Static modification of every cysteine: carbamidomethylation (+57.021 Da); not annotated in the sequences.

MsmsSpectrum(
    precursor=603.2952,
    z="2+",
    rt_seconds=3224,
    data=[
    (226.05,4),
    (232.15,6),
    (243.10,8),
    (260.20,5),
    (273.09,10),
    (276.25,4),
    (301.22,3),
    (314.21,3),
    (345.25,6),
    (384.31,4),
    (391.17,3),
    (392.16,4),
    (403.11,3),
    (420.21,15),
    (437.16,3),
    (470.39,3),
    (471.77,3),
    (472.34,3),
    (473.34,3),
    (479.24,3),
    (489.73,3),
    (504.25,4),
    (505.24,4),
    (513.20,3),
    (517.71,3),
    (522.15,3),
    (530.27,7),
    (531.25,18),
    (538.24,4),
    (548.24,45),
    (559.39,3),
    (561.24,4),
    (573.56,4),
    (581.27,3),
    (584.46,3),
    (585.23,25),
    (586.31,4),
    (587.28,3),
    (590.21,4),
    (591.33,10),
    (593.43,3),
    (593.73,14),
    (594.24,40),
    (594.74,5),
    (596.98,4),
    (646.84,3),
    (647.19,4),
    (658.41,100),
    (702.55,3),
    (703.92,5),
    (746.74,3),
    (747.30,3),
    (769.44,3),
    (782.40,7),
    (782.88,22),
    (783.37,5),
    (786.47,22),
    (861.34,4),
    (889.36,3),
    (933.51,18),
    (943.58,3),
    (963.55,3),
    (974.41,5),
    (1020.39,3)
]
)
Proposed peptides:
1) SGQFQPTDLGR [99%]
Modified residues: none; Formula: C51H80N16O18; Theoretical neutral mass: 1204.5836 Da; Mass error: -6.5 ppm; Protein match: RNA helicase (AB1Y20_000349, A0AB34K638); Species: Prymnesium parvum; Residues the ladder does not order: S1-Q3, T7-D8, G10-R11
Interpreted peaks: 232.15 y2, 273.09 b3, 345.25 y3, 392.16 a4, 403.11 b4-NH3, 420.21 b4, 530.27 b5-H2O, 531.25 b5-NH3 or y9++, 548.24 b5, 561.24 y5, 594.24 parent-H2O++, 658.41 y6, 769.44 y7-NH3, 786.47 y7, 861.34 b8, 933.51 y8, 974.41 b9

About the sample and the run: The sample under study is from Prymnesium parvum. Conditions of this sample: strain: 12B1; material: lyophilized cell pellet; extract: tryptic peptides (urea/SDS lysate). The protease used was trypsin. Fragmentation by CID; spectra measured on Orbitrap Fusion. Fragment tolerance: 0.5 m/z.